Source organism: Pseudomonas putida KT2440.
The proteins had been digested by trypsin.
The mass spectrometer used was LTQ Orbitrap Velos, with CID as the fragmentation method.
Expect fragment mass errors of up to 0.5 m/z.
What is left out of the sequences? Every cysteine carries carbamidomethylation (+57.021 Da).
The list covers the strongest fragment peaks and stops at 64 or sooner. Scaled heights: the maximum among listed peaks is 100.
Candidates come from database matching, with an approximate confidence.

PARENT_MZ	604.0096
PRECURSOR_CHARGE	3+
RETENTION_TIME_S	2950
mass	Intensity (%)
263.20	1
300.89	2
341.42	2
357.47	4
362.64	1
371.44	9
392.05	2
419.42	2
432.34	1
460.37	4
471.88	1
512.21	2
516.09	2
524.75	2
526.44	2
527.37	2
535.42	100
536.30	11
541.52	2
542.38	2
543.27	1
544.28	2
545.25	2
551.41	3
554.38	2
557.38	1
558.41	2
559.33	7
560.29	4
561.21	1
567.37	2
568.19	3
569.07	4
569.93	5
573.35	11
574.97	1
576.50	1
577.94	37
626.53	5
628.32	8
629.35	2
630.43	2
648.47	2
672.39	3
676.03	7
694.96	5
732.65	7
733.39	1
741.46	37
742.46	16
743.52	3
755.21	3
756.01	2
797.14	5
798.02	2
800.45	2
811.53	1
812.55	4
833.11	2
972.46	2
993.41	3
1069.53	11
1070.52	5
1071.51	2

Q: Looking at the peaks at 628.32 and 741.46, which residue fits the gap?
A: The step is 113.14; leucine or isoleucine (L/I) has residue mass 113.08 and matches it.

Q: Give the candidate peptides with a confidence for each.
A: FRQPVLPGDQLVLEAK [0.99]

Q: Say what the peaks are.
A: y4+ at 460.37; y5+ at 559.33; y6+ at 672.39; y7+ at 800.45; y9+ at 972.46; y10+ at 1069.53; y10++ at 535.42; b5+ at 628.32; b6+ at 741.46; b6++ at 371.44; b10++ at 569.93; b11++ at 626.53; b12++ at 676.03; b13++ at 732.65; b14++ at 797.14; y5-NH3+ at 542.38; b4-NH3+ at 512.21; b5+ 13C at 629.35; b6+ 13C at 742.46; y10+ 13C at 1070.52